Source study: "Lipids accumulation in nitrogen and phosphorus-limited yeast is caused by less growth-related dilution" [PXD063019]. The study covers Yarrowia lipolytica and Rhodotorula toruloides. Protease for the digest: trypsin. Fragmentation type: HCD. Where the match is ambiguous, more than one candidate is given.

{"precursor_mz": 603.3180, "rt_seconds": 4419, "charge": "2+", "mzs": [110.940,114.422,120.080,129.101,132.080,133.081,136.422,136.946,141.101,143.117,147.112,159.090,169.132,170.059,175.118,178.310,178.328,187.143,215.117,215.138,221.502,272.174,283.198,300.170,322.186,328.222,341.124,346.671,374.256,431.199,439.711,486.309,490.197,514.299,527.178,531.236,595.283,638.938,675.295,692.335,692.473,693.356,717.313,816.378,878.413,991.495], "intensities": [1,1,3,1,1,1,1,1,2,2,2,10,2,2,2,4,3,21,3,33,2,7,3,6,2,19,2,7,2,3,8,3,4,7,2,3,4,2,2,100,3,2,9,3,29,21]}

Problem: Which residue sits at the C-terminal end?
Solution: R, arginine.

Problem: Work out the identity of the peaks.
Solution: 175.118 [y1]; 322.186 [y2]; 595.283 [y5]; 692.335 [y6]; 346.671 [y6(2+)]; 878.413 [y7]; 439.711 [y7(2+)]; 991.495 [y8]; 215.138 [b2]; 328.222 [b3]; 514.299 [b4]; 431.199 [y7-17(2+)]; 187.143 [a2]; 486.309 [a4]; 272.174 [LW-28 internal]; 300.170 [LW internal]; 120.080 [immonium F]; 159.090 [immonium W]

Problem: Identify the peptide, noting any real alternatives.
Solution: TLLWPGSEFR
Est. probability: 99%

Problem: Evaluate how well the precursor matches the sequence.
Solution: Referenced to the computed m/z of 603.3193, the error is -2.2 ppm.

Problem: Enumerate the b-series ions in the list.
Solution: b2, b3 and b4.

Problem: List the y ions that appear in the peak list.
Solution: y1, y2, y5, y6, y7 and y8.